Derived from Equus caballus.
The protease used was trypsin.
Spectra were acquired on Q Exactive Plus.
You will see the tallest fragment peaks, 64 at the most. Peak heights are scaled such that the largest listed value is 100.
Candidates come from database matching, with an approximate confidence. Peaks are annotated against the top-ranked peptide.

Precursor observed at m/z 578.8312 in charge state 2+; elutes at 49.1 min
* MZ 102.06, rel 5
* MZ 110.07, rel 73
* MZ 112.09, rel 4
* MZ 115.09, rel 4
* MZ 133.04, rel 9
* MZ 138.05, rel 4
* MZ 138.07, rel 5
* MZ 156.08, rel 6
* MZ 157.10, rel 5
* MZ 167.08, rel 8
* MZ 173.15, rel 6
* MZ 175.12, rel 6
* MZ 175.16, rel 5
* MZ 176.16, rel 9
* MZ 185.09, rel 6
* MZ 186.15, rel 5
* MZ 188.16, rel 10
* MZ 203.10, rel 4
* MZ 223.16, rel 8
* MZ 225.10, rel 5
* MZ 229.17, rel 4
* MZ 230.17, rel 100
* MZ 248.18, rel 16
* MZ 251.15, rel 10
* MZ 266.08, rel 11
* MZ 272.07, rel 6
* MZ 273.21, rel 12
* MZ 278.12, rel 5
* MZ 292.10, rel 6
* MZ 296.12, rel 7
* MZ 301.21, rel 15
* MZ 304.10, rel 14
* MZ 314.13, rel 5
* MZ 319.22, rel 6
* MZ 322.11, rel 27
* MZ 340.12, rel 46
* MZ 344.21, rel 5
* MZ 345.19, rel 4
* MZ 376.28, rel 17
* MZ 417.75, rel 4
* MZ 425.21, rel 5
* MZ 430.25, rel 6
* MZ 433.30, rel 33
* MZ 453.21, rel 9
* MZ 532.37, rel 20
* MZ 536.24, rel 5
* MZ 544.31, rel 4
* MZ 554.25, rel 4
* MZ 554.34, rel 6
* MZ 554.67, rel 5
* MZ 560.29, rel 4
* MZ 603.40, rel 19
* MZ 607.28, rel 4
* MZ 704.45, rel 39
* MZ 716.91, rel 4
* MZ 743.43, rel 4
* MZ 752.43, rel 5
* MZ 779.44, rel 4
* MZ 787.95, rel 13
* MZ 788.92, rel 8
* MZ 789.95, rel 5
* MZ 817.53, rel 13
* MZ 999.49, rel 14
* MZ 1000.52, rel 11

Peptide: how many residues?
9 amino acid residues.

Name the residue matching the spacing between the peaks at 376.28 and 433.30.
For a gap of 57.02, the match is glycine (G), with residue mass 57.02.

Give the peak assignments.
* 376.28 = y1
* 433.30 = y2
* 532.37 = y3
* 603.40 = y4
* 704.45 = y5
* 817.53 = y6
* 340.12 = b3
* 453.21 = b4
* 554.25 = b5
* 344.21 = y5-NH3++
* 322.11 = b3-H2O
* 536.24 = b5-H2O
* 607.28 = b6-H2O
* 425.21 = a4
* 157.10 = VG internal
* 223.16 = HL-CO internal
* 225.10 = SH internal
* 251.15 = HL internal
* 110.07 = H immonium
* 230.17 = whole tag

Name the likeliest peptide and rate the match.
DSHLTAVGK(tmt) 0.99

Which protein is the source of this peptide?
Deoxyribonuclease-1 (DNASE1, Q4AEE3), residues 64 to 72.

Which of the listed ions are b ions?
b3, b4 and b5.

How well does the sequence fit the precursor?
The mass error is +2.4 ppm, as the calculated m/z is 578.8298.

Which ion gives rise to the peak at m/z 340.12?
The peak at m/z 340.12 is assigned to b3, which represents the first 3 residues (DSH), charge 1+.